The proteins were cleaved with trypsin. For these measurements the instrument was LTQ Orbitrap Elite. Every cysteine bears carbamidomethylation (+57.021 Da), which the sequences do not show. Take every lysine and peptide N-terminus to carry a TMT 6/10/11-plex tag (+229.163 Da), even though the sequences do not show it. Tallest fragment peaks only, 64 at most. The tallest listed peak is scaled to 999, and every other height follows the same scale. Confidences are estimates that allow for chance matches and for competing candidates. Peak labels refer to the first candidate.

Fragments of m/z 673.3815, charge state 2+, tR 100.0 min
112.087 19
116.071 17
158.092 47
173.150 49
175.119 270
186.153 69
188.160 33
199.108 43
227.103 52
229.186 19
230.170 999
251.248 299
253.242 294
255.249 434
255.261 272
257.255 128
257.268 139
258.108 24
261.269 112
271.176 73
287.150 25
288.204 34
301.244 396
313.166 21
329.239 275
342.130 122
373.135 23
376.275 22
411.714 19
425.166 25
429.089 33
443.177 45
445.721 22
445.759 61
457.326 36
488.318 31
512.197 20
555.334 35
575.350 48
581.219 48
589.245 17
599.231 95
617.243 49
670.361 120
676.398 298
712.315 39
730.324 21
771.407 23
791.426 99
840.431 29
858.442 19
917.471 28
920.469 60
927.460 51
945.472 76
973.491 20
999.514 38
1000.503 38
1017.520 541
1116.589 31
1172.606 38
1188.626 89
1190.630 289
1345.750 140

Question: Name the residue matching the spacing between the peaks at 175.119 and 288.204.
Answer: Measured gap 113.085 versus residue mass 113.084: a match to leucine or isoleucine (L/I).

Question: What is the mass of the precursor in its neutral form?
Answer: The calculation (m/z − 1.00728) × 2 returns 1344.748 Da.

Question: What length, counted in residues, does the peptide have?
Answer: 10 amino acid residues.

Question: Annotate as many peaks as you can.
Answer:
112.087,immonium R-NH3
158.092,y1-NH3
175.119,y1
230.170,whole tag
271.176,y2-NH3
288.204,y2
301.244,a1
329.239,b1
342.130,int. PED
443.177,int. PEDT
488.318,y4
555.334,b3
575.350,y5
617.243,int. PEDTSS
670.361,b4
676.398,y6
771.407,b5
791.426,y7
840.431,b6-H2O
858.442,b6
920.469,y8
927.460,b7-H2O
945.472,b7
999.514,y9-H2O
1000.503,y9-NH3
1017.520,y9
1345.750,parent

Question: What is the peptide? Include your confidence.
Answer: VPEDTSSILR
Match confidence: almost certain, 99%
Other candidates: none found